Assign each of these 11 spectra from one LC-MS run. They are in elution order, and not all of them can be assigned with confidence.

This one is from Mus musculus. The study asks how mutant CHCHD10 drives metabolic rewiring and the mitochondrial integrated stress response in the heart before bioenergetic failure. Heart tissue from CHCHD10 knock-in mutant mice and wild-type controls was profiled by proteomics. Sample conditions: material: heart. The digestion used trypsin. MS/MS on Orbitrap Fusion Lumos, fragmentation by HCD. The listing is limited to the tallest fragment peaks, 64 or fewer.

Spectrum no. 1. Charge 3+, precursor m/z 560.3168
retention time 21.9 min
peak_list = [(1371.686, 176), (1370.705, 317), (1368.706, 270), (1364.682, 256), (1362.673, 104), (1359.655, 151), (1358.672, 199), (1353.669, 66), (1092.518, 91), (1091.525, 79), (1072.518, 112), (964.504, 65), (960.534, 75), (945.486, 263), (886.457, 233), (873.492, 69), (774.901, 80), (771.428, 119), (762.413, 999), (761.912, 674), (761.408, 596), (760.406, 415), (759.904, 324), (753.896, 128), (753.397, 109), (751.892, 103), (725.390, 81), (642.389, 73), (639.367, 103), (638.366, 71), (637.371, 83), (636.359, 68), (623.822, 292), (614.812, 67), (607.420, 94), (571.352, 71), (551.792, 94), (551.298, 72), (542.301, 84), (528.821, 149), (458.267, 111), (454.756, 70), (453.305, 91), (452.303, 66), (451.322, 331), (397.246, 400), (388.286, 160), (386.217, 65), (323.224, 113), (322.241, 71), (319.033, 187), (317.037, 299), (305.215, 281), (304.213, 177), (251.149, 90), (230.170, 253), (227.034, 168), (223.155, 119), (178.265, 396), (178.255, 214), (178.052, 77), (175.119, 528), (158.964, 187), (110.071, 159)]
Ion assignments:
  110.071 imm H
  304.213 y2^2
  305.215 whole tag
  386.217 b4^2
  397.246 y4^2
  451.322 y1
  454.756 y5^2
  458.267 b1
  571.352 b2
  607.420 y2
  614.812 b8^2
  642.389 b3
  771.428 b4
  886.457 b5
  1072.518 b7
Best hit: [TMTpro]-H[Oxidation]IAEDADRK[TMTpro], 90%
Modified residues: a TMTpro tag on the N-terminus, oxidation on H1 and a TMTpro tag on K9
Calculated monoisotopic mass: 1677.9295 Da
Backbone bonds with an ion: 7 of 8
Taxon: Mus musculus
Measured neutral mass: 1677.929 Da

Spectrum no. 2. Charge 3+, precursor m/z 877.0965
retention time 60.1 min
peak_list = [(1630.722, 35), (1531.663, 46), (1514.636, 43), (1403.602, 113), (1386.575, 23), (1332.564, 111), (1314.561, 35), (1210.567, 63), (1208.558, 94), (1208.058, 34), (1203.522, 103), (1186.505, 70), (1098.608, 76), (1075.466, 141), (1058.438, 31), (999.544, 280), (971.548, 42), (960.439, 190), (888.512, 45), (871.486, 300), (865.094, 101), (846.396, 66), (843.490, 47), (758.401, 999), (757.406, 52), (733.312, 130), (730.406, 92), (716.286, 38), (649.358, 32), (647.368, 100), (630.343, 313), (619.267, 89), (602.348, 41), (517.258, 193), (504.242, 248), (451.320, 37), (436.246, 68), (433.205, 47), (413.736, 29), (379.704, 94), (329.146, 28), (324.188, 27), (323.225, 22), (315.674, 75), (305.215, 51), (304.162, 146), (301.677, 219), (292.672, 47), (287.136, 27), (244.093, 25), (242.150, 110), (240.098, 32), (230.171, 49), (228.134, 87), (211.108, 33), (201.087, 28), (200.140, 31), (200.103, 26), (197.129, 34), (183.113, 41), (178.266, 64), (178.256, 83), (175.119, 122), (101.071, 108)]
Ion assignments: no assignments
Best hit: no confident match
Measured neutral mass: 2628.268 Da

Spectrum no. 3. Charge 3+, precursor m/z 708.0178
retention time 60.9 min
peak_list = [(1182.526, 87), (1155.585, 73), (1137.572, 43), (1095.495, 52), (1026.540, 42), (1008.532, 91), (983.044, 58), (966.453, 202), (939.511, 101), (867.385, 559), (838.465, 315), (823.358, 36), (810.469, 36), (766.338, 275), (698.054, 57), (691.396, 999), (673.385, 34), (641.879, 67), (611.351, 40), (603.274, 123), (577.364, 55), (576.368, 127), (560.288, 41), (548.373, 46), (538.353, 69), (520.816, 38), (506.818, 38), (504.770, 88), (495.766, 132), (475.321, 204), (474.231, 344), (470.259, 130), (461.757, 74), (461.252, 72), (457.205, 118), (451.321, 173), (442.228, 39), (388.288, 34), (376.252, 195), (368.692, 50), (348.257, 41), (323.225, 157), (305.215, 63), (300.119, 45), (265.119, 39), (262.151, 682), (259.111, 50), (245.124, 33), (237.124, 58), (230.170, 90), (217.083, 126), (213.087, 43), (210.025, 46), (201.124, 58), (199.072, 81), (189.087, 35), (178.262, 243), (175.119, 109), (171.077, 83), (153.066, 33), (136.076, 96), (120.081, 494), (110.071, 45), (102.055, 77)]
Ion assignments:
  102.055 imm E
  120.081 imm F
  136.076 imm Y
  171.077 int TS-18
  175.119 y1
  189.087 int TS
  199.072 int TD-18
  201.124 int VT
  213.087 int PD
  217.083 int TD
  237.124 int TY-28
  245.124 y2-17
  262.151 y2
  265.119 int TY
  300.119 int PDS
  305.215 whole tag
  348.257 a1
  376.252 b1
  457.205 y4-17
  474.231 y4
  475.321 b2
  548.373 a3
  576.368 b3
  603.274 y5
  673.385 b4-18
  691.396 b4
  766.338 y6
  810.469 a5
  838.465 b5
  867.385 y7
  939.511 b6
  966.453 y8
  1008.532 b7-18
  1026.540 b7
  1095.495 y9
  1137.572 b8-18
  1155.585 b8
  1182.526 y10
Best hit: [TMTpro]-AVTDFTSEVTYEPDSR picked at isotope +1, 99%
Modified residues: a TMTpro tag on the N-terminus
Calculated monoisotopic mass: 2120.0234 Da
Backbone bonds with an ion: 14 of 15
Taxon: Mus musculus
Measured neutral mass: 2121.032 Da (M+1 peak)

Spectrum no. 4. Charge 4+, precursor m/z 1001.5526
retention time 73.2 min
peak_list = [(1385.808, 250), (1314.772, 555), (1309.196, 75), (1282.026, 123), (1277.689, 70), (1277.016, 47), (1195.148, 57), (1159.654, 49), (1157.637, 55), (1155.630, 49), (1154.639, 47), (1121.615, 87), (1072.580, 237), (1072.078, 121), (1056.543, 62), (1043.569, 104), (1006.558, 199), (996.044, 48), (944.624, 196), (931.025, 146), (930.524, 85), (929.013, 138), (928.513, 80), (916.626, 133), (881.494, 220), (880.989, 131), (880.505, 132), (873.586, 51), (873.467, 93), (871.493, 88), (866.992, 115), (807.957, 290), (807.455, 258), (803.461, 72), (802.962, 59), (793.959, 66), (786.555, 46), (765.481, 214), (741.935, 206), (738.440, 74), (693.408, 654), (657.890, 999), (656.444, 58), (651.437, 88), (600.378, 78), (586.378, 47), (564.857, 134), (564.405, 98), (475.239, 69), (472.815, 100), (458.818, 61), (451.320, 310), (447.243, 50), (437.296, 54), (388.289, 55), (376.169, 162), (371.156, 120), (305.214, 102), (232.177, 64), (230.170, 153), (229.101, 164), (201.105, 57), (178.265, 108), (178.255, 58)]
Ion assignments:
  201.105 int PM-28
  229.101 int PM
  305.214 whole tag
  371.156 int PSAD
  376.169 int PMF
  437.296 b5^2
  451.320 y1
  472.815 b6^2
  475.239 int PMFV
  564.405 y2
  564.857 b8^2
  600.378 b9^2
  651.437 y3
  656.444 b3-17
  657.890 b10^2
  693.408 b11^2
  738.440 y7^2
  741.935 b12^2
  765.481 y4
  786.555 b4
  793.959 y8-18^2
  802.962 y8^2
  803.461 y8^2 isotope
  807.455 b13^2
  807.957 b13^2 isotope
  871.493 y9^2
  873.586 b5
  880.505 y5
  880.989 b14^2
  881.494 b14^2 isotope
  916.626 a6
  928.513 y10^2
  929.013 y10^2 isotope
  930.524 b15^2
  931.025 b15^2 isotope
  944.624 b6
  996.044 b16^2
  1006.558 y12^2
  1043.569 y6
  1072.078 y13^2
  1072.580 y13^2 isotope
  1121.615 y14^2
  1195.148 y15^2
  1309.196 y17^2
  1314.772 b10
  1385.808 b11
Best hit: [TMTpro]-RVIISAPSADAPMFVMGVNHEK[TMTpro]YDNSLK[TMTpro] picked at isotope +1, 99%
Modified residues: a TMTpro tag on the N-terminus, a TMTpro tag on K22 and a TMTpro tag on K28
Calculated monoisotopic mass: 4001.1688 Da
Backbone bonds with an ion: 22 of 27
Measured neutral mass: 4002.181 Da (M+1 peak)

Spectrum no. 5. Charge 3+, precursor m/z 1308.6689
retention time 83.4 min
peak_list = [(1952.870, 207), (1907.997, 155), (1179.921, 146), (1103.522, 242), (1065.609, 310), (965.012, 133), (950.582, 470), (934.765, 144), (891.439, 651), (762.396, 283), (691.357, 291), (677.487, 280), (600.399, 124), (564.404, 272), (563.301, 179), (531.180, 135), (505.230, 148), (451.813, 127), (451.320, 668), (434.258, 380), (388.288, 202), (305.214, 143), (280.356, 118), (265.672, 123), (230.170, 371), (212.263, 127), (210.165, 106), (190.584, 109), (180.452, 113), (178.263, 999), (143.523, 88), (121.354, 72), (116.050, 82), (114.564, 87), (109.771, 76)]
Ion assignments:
  305.214 whole tag
  434.258 b1
  451.320 y1
  563.301 b2
  564.404 y2
  677.487 y3
  691.357 b3
  762.396 b4
  891.439 b5
  950.582 y6
  1065.609 y7
  1103.522 b7
Best hit: [TMTpro]-EEQAEPDGTEDADK[TMTpro]SAYLMGLN[Deamidated]SADLLK[TMTpro], 90%
Modified residues: a TMTpro tag on the N-terminus, a TMTpro tag on K14, deamidation on N22 and a TMTpro tag on K28
Calculated monoisotopic mass: 3922.9815 Da
Backbone bonds with an ion: 11 of 27
Taxon: Mus musculus
Measured neutral mass: 3922.985 Da

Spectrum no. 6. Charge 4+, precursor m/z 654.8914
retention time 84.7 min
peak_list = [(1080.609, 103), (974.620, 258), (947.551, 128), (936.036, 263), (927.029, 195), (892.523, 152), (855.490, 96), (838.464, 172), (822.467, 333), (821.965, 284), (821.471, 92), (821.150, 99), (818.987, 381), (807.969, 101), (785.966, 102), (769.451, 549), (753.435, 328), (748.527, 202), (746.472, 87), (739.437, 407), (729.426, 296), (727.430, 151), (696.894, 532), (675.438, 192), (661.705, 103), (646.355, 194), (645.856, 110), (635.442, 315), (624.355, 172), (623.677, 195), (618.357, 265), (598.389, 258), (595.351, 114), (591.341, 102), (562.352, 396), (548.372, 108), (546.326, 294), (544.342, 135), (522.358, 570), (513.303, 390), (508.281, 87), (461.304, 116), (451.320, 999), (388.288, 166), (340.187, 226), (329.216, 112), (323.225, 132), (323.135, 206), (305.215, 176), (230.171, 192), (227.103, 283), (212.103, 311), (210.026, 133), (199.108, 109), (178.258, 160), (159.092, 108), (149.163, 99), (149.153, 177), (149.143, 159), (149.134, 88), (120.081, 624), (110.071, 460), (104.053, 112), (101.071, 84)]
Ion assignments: no assignments
Best hit: unknown
Measured neutral mass: 2615.536 Da

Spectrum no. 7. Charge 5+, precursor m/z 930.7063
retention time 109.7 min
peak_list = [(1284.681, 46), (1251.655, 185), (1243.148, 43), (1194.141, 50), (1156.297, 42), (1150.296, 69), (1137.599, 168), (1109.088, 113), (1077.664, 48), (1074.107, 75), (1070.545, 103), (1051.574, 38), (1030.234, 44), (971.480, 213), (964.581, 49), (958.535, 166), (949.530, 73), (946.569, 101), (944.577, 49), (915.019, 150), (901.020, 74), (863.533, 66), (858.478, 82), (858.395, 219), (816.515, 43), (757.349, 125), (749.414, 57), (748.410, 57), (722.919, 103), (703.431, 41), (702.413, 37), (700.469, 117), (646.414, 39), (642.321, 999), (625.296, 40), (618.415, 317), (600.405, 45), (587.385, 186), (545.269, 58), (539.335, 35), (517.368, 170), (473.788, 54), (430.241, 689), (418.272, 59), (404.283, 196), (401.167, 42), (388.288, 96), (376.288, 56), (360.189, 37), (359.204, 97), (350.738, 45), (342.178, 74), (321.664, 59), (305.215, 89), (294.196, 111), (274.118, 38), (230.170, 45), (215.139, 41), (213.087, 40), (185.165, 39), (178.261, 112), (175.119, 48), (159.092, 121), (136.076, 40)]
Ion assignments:
  136.076 imm Y
  159.092 imm W
  175.119 y1
  213.087 int DP
  215.139 int LT
  274.118 int SW
  305.215 whole tag
  321.664 y6^2
  342.178 y3-17
  359.204 y3
  376.288 a1
  401.167 int DGLD
  404.283 b1
  430.241 y4
  517.368 b2
  545.269 y5
  587.385 int PGK[TMTpro]
  600.405 b3-18
  618.415 b3
  625.296 y6-17
  642.321 y6
  700.469 int PGK[TMTpro]L
  702.413 int DPGK[TMTpro]
  722.919 b10^2
  757.349 y7
  816.515 b5
  858.395 y8
  858.478 b13^2
  863.533 int PGK[TMTpro]LY
  915.019 b14^2
  944.577 b6
  949.530 b15-18^2
  958.535 b15^2
  964.581 int PGK[TMTpro]LYT
  971.480 y9
  1030.234 b23^3
  1051.574 b16^2
  1070.545 y10
  1074.107 y17^2
  1109.088 b17^2
  1137.599 b18^2
  1194.141 b19^2
  1243.148 b20-17^2
  1251.655 b20^2
  1284.681 y12
Best hit: [TMTpro]-VLTPTQVMNRPSSISWDGLDPGK[TMTpro]LYTLVLTDPDAPSR picked at isotope +1, 99%
Modified residues: a TMTpro tag on the N-terminus and a TMTpro tag on K23
Calculated monoisotopic mass: 4647.4868 Da
Backbone bonds with an ion: 25 of 36
Taxon: Mus musculus
Measured neutral mass: 4648.495 Da (M+1 peak)

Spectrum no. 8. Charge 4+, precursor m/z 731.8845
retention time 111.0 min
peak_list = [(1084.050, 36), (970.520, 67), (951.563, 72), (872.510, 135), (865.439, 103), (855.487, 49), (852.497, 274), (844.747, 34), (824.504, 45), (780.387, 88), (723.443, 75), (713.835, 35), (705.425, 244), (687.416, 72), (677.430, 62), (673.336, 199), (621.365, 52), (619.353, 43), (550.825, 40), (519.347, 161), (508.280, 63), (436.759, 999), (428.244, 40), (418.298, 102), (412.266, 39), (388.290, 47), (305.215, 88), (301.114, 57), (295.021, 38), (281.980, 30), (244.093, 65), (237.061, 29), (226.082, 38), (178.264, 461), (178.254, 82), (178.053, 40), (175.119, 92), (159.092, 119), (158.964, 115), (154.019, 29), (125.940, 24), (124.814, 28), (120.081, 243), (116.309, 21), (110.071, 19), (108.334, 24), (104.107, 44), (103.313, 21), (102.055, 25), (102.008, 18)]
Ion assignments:
  102.055 imm E
  120.081 imm F
  159.092 imm W
  175.119 y1
  226.082 int NE-18
  244.093 int NE
  301.114 int NEG
  305.215 whole tag
  418.298 b1
  428.244 y7-17^2
  436.759 y7^2
  519.347 b2
  619.353 y5
  673.336 y11^2
  677.430 a3
  687.416 b3-18
  705.425 b3
  780.387 y13^2
  824.504 a4
  852.497 b4
  855.487 y7-17
  865.439 y15^2
  872.510 y7
  951.563 b5
  970.520 y8-17
Best hit: [TMTpro]-LTWFVNEGLVDGWDDPRFPTVR picked at isotope +1, 98%
Modified residues: a TMTpro tag on the N-terminus
Calculated monoisotopic mass: 2922.4989 Da
Backbone bonds with an ion: 11 of 21
Taxon: Mus musculus
Measured neutral mass: 2923.509 Da (M+1 peak)

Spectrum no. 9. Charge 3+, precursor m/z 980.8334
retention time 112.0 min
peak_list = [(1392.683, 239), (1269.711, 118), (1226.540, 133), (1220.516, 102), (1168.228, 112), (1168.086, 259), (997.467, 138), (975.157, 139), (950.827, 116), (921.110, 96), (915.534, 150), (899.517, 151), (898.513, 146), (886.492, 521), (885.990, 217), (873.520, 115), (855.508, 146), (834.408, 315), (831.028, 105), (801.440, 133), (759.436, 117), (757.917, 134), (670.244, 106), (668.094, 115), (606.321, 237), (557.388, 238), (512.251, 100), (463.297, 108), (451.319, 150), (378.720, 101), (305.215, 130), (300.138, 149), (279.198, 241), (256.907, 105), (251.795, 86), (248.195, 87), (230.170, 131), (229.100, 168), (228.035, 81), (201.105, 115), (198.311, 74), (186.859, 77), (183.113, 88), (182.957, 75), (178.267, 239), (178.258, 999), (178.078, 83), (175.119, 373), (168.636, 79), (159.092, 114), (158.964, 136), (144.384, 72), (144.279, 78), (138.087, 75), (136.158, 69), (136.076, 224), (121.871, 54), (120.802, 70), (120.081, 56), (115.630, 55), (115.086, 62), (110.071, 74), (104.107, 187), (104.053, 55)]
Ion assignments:
  104.053 imm M
  136.076 imm Y
  159.092 imm W
  175.119 y1
  279.198 y4^2
  300.138 int PMA
  305.215 whole tag
  463.297 a1
  557.388 y4
  606.321 b2
  834.408 b4
  885.990 y16^2
  886.492 y16^2 isotope
  898.513 y8-17
  899.517 y8-17 isotope
  915.534 y8
  997.467 b5
  1226.540 b8
Best hit: [TMTpro]-WDNNYGDGISPMAWIGSVDILRR picked at isotope +1, 90%
Modified residues: a TMTpro tag on the N-terminus
Calculated monoisotopic mass: 2938.4721 Da
Backbone bonds with an ion: 8 of 22
Taxon: Mus musculus
Measured neutral mass: 2939.478 Da (M+1 peak)

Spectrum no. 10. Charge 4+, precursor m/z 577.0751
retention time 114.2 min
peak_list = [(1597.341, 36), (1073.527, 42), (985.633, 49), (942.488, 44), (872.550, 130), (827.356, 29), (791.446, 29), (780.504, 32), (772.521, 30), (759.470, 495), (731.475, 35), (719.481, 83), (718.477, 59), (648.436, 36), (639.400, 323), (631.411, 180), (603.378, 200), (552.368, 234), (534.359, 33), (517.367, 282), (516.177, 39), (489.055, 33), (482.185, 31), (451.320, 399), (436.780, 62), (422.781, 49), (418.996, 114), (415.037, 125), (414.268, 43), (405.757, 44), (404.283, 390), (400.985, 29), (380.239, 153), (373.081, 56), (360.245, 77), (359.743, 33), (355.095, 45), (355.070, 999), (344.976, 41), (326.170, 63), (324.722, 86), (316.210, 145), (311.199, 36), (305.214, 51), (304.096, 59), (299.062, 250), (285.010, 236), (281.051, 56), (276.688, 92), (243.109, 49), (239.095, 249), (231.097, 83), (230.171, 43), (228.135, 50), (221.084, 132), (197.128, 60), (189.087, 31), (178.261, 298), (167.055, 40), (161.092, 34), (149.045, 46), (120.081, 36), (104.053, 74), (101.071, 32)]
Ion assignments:
  101.071 imm Q
  104.053 imm M
  276.688 y2^2
  304.096 int DGM
  305.214 whole tag
  311.199 y3-18^2
  404.283 b1
  451.320 y1
  517.367 b2
  534.359 y2-18
  552.368 y2
  631.411 b3
  639.400 y3
  731.475 a4
  759.470 b4
  872.550 b5
  942.488 y6
  985.633 b6
Best hit: [TMTpro]-VINQILTEM[Oxidation]DGMSTK[TMTpro] picked at isotope +1, 85%
Modified residues: a TMTpro tag on the N-terminus, oxidation on M9 and a TMTpro tag on K15
Calculated monoisotopic mass: 2303.2362 Da
Backbone bonds with an ion: 10 of 14
Taxon: Mus musculus
Measured neutral mass: 2304.271 Da (M+1 peak)

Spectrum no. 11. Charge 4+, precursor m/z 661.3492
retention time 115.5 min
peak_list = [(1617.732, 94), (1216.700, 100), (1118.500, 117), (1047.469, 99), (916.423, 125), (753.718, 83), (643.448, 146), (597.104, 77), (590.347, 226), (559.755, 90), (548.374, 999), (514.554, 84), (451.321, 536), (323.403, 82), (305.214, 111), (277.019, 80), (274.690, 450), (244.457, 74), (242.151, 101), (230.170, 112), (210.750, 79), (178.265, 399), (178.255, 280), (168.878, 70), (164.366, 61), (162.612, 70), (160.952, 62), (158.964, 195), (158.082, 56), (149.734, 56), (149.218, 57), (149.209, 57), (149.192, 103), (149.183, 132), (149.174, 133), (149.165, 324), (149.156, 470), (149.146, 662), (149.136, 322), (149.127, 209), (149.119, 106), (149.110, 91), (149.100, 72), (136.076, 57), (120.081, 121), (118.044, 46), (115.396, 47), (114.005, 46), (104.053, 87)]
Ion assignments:
  104.053 imm M
  120.081 imm F
  274.690 y2^2
  305.214 whole tag
  451.321 y1
  548.374 y2
  643.448 y3-18
  916.423 b9
  1047.469 b10
  1118.500 b11
Best hit: VAMQDATAQMAMLQFISSGLPK[TMTpro], 60%
Measured neutral mass: 2641.368 Da